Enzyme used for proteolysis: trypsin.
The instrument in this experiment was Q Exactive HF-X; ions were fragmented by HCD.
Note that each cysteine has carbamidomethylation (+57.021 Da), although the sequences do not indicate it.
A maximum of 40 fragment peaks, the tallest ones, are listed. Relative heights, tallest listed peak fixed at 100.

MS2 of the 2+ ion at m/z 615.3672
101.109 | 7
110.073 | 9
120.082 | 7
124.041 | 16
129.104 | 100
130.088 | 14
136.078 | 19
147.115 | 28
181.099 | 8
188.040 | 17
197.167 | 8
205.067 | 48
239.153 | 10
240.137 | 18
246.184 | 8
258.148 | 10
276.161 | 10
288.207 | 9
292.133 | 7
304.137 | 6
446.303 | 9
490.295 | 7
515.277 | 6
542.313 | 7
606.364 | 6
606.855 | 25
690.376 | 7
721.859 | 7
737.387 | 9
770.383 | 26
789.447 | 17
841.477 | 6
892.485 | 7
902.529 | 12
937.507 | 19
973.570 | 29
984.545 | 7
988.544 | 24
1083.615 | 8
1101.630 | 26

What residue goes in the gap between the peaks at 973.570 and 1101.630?
With a residue mass of 128.059, glutamine (Q) matches the gap of 128.060.

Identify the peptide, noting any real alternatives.
1. KQAIVEDVTVK - high

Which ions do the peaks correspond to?
m/z 101.109: a1
m/z 129.104: y1-H2O
m/z 130.088: y1-NH3
m/z 147.115: y1
m/z 239.153: b2-H2O
m/z 240.137: b2-NH3
m/z 246.184: y2
m/z 446.303: y4
m/z 542.313: b10 2+
m/z 606.364: prec-H2O 2+
m/z 606.855: prec-NH3 2+
m/z 690.376: y6
m/z 789.447: y7
m/z 902.529: y8
m/z 973.570: y9
m/z 984.545: b9
m/z 1083.615: b10
m/z 1101.630: y10